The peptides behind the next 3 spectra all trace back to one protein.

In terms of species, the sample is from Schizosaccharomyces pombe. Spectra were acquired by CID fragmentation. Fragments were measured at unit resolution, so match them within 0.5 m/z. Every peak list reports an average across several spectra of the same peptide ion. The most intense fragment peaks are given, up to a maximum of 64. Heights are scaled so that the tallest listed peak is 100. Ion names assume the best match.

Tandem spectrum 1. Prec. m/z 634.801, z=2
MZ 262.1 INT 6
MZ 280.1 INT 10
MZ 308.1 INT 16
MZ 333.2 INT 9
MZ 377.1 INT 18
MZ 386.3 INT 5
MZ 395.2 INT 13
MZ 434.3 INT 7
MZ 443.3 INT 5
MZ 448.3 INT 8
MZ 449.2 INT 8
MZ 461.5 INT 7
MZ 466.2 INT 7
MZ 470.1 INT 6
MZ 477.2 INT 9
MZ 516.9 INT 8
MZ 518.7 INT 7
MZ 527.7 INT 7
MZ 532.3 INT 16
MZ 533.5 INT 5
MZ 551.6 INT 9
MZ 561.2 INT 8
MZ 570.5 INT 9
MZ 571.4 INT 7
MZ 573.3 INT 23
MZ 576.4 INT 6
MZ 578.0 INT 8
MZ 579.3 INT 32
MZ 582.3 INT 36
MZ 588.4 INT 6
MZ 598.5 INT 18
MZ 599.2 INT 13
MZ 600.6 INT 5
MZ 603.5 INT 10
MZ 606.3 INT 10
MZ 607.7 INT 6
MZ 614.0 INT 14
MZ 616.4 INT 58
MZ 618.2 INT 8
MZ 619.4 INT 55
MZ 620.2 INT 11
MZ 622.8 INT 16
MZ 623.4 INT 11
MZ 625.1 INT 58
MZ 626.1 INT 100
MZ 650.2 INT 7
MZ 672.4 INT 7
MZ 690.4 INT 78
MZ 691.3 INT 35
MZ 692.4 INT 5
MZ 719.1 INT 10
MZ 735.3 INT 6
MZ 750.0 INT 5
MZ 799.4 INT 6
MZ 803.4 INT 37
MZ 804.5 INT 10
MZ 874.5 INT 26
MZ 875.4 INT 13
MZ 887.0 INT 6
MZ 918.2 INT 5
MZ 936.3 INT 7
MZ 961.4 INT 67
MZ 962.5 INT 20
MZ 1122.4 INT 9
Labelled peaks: 262.1 is y(2) | 280.1 is a(2) | 308.1 is b(2) | 333.2 is y(3) | 377.1 is b(3)-18 | 395.2 is b(3) | 443.3 is y(4)-18 | 448.3 is b(4)-18 | 466.2 is b(4) | 532.3 is y(5) | 561.2 is b(5)-18 | 579.3 is b(5) | 619.4 is y(6) | 626.1 is p-18^2 | 650.2 is b(6) | 672.4 is y(7)-18 | 690.4 is y(7) | 691.3 is y(7)+i | 803.4 is y(8) | 804.5 is y(8)+i | 874.5 is y(9) | 875.4 is y(9)+i | 961.4 is y(10) | 962.5 is y(10)+i | 1122.4 is b(11)
Leading candidate: C[Carbamidomethyl]FSALASAQADK (high)

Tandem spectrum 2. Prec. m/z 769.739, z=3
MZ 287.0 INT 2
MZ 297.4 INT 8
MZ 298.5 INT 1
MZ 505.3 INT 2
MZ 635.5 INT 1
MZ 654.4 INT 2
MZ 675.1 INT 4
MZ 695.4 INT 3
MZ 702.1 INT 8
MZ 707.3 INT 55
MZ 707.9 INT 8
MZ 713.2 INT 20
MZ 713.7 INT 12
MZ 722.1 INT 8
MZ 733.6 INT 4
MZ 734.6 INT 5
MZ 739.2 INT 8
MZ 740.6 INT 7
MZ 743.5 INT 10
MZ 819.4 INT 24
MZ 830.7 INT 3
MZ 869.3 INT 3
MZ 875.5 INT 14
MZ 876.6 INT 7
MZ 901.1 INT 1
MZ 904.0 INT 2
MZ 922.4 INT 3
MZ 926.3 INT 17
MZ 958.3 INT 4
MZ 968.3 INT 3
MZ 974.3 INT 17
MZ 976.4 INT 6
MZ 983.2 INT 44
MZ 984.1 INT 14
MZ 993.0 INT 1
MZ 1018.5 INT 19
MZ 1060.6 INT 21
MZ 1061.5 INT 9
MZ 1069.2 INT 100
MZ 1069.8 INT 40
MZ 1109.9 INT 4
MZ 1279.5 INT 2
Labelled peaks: 702.1 is y(12)^2 | 713.2 is y(19)^3 | 722.1 is y(6) | 819.4 is y(14)^2 | 875.5 is y(15)^2 | 922.4 is y(8) | 926.3 is y(16)^2 | 974.3 is y(17)-18^2 or y(17)-17^2 | 983.2 is y(17)^2 | 1018.5 is b(10) or y(18)^2 | 1069.8 is y(9)
Leading candidate: AVTANTLFSIYGFLSAFDNKK (high)

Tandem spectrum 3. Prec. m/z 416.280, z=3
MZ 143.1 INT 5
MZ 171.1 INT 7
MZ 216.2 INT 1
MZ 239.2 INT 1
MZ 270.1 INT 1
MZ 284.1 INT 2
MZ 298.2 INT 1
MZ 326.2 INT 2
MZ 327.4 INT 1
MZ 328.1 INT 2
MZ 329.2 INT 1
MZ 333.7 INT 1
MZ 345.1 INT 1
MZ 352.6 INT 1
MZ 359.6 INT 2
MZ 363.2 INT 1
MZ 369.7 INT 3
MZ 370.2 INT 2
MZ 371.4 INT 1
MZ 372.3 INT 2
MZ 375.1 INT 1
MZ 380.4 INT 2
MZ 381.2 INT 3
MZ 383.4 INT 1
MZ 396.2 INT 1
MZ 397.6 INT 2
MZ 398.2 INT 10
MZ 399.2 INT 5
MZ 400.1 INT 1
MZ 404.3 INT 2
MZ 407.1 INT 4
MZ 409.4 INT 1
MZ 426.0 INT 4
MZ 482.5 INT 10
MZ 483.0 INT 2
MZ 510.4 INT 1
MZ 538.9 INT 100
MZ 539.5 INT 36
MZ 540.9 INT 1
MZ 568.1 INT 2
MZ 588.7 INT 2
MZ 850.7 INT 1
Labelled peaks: 143.1 is a(2) | 171.1 is b(2) | 359.6 is y(10)^3 | 426.0 is y(8)^2 | 482.5 is y(9)^2 | 538.9 is y(10)^2
Leading candidate: AVLILAVGHILK (high)

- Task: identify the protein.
  Pof6 interactor protein 1 (sip1, O42998).